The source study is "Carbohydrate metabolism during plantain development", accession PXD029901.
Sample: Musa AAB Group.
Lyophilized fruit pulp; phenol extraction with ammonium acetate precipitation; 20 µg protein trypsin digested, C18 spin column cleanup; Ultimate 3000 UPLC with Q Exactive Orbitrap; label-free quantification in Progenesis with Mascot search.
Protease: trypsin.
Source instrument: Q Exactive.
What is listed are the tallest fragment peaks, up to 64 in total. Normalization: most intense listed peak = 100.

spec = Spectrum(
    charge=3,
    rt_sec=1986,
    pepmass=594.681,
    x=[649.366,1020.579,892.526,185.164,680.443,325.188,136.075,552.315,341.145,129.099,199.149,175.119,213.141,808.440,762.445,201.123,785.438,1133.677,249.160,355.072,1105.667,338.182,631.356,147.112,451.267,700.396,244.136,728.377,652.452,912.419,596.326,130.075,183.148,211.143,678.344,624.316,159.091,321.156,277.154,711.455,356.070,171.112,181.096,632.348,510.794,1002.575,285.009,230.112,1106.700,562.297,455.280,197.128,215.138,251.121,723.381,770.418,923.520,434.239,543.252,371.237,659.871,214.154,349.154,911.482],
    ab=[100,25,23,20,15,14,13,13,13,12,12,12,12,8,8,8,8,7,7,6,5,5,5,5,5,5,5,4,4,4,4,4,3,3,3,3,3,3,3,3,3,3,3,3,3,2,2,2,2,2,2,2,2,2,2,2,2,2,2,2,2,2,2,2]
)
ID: VLTRPLPDQLPTIYR
Certainty: 0.50
Could also be: VLTRPIPDQLPTIYR (0.50)
These differ only by I and L, which have the same mass.
Annotation, assuming the first:
ion	m/z
Imm-Y	136.08
y1	175.12
int. PL-28	183.15
a2	185.16
int. LT-18	197.13
int. PL	211.14
int. LT	215.14
int. IY-28	249.16
int. IY	277.15
y2-17	321.16
y5^2+	325.19
y2	338.18
int. PDQ	341.15
int. LTR	371.24
y3-17	434.24
y3	451.27
b9^2+	510.79
y4	552.32
y5-18	631.36
y5-17	632.35
y5	649.37
a6	652.45
b6	680.44
y6	762.45
y13^2+	785.44
b8	892.53
b9-18	1002.58
b9	1020.58
a10	1105.67
b10	1133.68